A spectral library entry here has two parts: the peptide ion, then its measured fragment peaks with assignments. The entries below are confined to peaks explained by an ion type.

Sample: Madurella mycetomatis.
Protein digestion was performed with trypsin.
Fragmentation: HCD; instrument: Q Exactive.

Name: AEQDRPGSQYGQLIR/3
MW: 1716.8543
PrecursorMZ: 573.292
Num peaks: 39
155.081 39 PG internal
158.092 11 y1-NH3
173.092 92 a2
175.119 62 y1
186.088 15 GQ internal
201.087 36 b2
271.176 15 y2-NH3
288.202 17 y2
299.171 10 GQL internal
349.151 15 QYG internal
384.260 8 y3-NH3
400.193 14 QDR internal
401.286 27 y3
512.318 9 y4-NH3
529.347 20 y4
559.801 9 y10^2
586.367 100 y5
600.273 11 b5
629.342 13 y11-NH3^2
637.851 56 y11^2
686.855 8 y12-NH3^2
695.365 31 y12^2
695.866 32 y12^2+i
749.431 73 y6
750.882 56 y13-NH3^2
759.394 91 y13^2
814.913 12 y14-H2O^2
815.403 15 y14-NH3^2
823.370 9 b8-H2O
823.913 9 y14^2
824.410 12 y14^2+i
841.378 8 b8
860.470 14 y7-NH3
877.485 11 y7
941.444 15 a9
964.515 10 y8
969.447 19 b9
1021.536 13 y9
1118.597 58 y10
Est. probability: 99%